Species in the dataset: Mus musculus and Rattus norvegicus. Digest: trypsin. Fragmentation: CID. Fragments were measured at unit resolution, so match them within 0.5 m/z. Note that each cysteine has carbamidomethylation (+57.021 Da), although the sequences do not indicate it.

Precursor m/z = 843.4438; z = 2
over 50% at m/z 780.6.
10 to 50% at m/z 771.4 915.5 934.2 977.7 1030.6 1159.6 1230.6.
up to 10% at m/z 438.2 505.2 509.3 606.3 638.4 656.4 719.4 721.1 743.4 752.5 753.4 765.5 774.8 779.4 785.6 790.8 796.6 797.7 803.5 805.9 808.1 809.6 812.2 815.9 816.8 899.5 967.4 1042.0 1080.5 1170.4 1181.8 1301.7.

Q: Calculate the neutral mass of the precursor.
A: The calculation (m/z − 1.00728) × 2 returns 1684.873 Da.

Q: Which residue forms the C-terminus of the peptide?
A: Arginine, R.

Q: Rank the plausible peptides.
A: SIALAAEDPVLTNSER [0.99]

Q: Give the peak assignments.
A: 438.2 = b5-H2O | 505.2 = y4 | 509.3 = b6-H2O | 606.3 = y5 | 638.4 = b7-H2O | 656.4 = b7 | 719.4 = y6 | 771.4 = b8 | 915.5 = y8 | 967.4 = b10 | 1030.6 = y9 | 1080.5 = b11 | 1159.6 = y10 | 1181.8 = b12 | 1230.6 = y11 | 1301.7 = y12

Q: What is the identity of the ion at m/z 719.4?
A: The ion at m/z 719.4 is y6, corresponding to the last 6 residues (LTNSER), charge 1+.

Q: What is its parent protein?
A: Voltage-dependent R-type calcium channel subunit alpha-1E (Cacna1e, Q61290, Mus musculus), residues 1170 to 1185 (shared; other genes: 1).

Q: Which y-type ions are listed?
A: y4, y5, y6, y8, y9, y10, y11 and y12.

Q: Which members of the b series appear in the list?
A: b7, b8, b10, b11 and b12.